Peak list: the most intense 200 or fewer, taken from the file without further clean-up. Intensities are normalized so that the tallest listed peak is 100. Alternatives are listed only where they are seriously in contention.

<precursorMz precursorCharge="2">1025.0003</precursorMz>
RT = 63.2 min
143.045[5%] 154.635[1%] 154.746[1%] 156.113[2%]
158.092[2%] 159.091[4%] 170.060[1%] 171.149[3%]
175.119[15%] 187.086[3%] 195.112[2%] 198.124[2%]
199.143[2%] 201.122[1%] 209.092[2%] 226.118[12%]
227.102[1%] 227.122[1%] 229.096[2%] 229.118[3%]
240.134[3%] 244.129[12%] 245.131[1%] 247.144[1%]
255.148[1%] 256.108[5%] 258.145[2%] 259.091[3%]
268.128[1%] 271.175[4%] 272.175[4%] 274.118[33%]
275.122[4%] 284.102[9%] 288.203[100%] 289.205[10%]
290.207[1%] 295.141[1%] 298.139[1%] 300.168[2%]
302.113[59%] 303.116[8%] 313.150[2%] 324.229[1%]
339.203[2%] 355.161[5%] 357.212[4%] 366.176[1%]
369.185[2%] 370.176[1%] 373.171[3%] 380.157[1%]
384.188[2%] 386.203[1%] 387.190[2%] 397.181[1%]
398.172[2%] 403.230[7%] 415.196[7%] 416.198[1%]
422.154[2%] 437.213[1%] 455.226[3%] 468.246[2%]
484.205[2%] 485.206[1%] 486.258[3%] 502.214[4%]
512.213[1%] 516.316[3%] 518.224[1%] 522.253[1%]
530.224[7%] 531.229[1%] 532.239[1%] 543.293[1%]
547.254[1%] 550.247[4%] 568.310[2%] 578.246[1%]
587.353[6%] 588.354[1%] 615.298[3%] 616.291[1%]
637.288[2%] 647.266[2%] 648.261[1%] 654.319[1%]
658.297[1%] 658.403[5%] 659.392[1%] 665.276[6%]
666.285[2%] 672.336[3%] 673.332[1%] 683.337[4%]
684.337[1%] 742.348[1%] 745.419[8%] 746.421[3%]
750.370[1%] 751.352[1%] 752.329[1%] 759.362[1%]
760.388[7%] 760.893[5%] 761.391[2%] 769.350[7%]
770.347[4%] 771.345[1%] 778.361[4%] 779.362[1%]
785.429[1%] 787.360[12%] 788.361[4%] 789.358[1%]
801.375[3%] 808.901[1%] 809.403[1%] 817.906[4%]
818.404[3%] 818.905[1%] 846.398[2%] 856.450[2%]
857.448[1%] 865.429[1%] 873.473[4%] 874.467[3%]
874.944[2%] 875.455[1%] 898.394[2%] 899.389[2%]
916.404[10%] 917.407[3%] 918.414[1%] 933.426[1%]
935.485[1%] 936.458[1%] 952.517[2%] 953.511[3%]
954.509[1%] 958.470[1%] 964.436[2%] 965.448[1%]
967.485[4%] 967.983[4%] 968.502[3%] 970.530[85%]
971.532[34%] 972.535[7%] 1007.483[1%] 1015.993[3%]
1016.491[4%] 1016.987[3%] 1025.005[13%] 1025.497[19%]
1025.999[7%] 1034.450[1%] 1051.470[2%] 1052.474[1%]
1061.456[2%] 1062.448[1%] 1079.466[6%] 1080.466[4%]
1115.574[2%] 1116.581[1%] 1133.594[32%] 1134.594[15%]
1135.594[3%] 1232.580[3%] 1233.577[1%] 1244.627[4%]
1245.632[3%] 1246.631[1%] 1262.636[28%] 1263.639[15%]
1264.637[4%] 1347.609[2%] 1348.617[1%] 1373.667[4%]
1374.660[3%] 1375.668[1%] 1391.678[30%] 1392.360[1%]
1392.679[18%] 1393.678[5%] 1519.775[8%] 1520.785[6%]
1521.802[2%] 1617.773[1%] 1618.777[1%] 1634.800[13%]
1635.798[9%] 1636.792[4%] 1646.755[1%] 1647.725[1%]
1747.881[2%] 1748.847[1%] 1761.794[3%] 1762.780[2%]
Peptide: N(+0.98)WIDKEEYPQSAAIDLR [almost certain]
Monoisotopic mass: 2047.9851 Da
Precursor error: +0.5 ppm
Matched intensity: 84%
Bond coverage: 15 of 16
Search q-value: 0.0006
Precursor neutral mass: 2047.986 Da
Stretches of unproven order: S11-A12
Fragment matches:
- y1-NH3, 158.09
- imm W, 159.09
- y1, 175.12
- int(PQ-CO), 198.12
- int(ID-CO), 201.12
- int(PQ), 226.12
- int(PQ) iso1, 227.12
- int(ID), 229.12
- int(KE-H2O), 240.13
- int(DK), 244.13
- int(DK) iso1, 245.13
- int(KE), 258.15
- int(EE), 259.09
- y2-NH3, 271.18
- int(WI-CO), 272.18
- a2, 274.12
- a2 iso1, 275.12
- b2-H2O, 284.10
- y2, 288.20
- y2 iso1, 289.21
- y2 iso2, 290.21
- int(PQS-H2O), 295.14
- int(WI), 300.17
- b2, 302.11
- b2 iso1, 303.12
- int(PQS), 313.15
- int(DKE-H2O), 355.16
- int(IDK), 357.21
- int(DKE), 373.17
- int(PQSA), 384.19
- y3-NH3, 386.20
- b3-NH3, 398.17
- y3, 403.23
- b3, 415.20
- b3 iso1, 416.20
- int(EEY), 422.15
- int(PQSAA), 455.23
- int(IDKE), 486.26
- int(DKEE), 502.21
- b4-H2O, 512.21
- y4, 516.32
- int(EYPQ), 518.22
- b4, 530.22
- b4 iso1, 531.23
- int(WIDK), 543.29
- int(KEEY), 550.25
- int(PQSAAI), 568.31
- y5, 587.35
- y5 iso1, 588.35
- y7, 745.42
- y7 iso1, 746.42
- a6, 759.36
- y13++, 760.39
- y13++ iso1, 760.89
- y13++ iso2, 761.39
- b6-H2O, 769.35
- b6-H2O iso1, 770.35
- b6-H2O iso2, 771.35
- b6, 787.36
- b6 iso1, 788.36
- b6 iso2, 789.36
- y14-H2O++, 808.90
- y14-H2O++ iso1, 809.40
- y14++, 817.91
- y14++ iso1, 818.40
- y14++ iso2, 818.91
- y8-NH3, 856.45
- y8-NH3 iso1, 857.45
- y8, 873.47
- b7-H2O, 898.39
- b7, 916.40
- b7 iso1, 917.41
- b7 iso2, 918.41
- y9-H2O, 952.52
- y9-NH3, 953.51
- y9-NH3 iso1, 954.51
- y16++, 967.49
- y16++ iso1, 967.98
- y9, 970.53
- y9 iso1, 971.53
- y9 iso2, 972.54
- p-H2O++, 1015.99
- p-NH3++, 1016.49
- p-NH3++ iso1, 1016.99
- p++, 1025.01
- a8, 1051.47
- a8 iso1, 1052.47
- b8-H2O, 1061.46
- b8, 1079.47
- b8 iso1, 1080.47
- y10-H2O, 1115.57
- y10-H2O iso1, 1116.58
- y10, 1133.59
- y10 iso1, 1134.59
- y10 iso2, 1135.59
- y11-H2O, 1244.63
- y11-H2O iso1, 1245.63
- y11-H2O iso2, 1246.63
- y11, 1262.64
- y11 iso1, 1263.64
- y11 iso2, 1264.64
- y12-H2O, 1373.67
- y12-H2O iso1, 1374.66
- y12-H2O iso2, 1375.67
- y12, 1391.68
- y12 iso1, 1392.68
- y12 iso2, 1393.68
- y13, 1519.78
- y13 iso1, 1520.79
- y13 iso2, 1521.80
- y14-NH3, 1617.77
- a14, 1618.78
- y14, 1634.80
- y14 iso1, 1635.80
- y14 iso2, 1636.79
- b14, 1646.76
- y15, 1747.88
- b15, 1761.79

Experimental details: Sample organism: Escherichia coli. Protein cleavage by trypsin. MS2 spectra: HCD, acquired on Q Exactive.